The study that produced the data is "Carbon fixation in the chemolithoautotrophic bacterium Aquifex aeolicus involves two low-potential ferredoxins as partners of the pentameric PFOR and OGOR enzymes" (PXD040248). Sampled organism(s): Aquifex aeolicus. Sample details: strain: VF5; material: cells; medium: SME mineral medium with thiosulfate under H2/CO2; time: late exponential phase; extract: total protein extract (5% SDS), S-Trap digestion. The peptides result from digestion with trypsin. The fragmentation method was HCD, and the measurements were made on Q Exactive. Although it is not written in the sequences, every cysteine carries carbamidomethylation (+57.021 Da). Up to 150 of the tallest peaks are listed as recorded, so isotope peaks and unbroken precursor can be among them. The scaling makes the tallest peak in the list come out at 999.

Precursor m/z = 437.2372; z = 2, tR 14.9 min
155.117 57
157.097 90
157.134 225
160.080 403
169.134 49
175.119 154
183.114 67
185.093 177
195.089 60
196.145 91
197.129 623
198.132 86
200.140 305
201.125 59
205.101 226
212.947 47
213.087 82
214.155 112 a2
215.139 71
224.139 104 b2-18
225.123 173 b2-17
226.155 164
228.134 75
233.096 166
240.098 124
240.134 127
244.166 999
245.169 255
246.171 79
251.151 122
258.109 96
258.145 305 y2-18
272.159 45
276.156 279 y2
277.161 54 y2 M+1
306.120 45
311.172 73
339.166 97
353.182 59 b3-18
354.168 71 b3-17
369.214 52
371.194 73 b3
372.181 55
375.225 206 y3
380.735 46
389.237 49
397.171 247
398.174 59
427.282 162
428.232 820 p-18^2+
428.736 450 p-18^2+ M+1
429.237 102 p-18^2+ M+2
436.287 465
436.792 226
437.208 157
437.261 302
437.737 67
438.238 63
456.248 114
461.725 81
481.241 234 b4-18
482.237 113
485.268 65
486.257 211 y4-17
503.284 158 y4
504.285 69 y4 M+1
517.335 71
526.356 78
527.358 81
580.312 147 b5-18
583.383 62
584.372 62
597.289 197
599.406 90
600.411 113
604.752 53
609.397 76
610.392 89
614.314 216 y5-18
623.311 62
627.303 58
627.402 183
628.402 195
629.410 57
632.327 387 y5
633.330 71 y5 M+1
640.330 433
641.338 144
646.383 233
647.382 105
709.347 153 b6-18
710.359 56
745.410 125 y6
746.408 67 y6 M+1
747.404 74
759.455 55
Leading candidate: QLEQVEK - confident, 99%
PTMs: none | Formula: C37H64N10O14 | Theoretical neutral mass: 872.4603 Da | Mass error: -0.6 ppm | Intensity explained: 31% | Bond coverage: 5 of 6 | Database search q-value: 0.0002 | Protein match: Chaperone protein ClpB (clpB, O67588) | Protein positions: 154-160 | Protein's organism: Aquifex aeolicus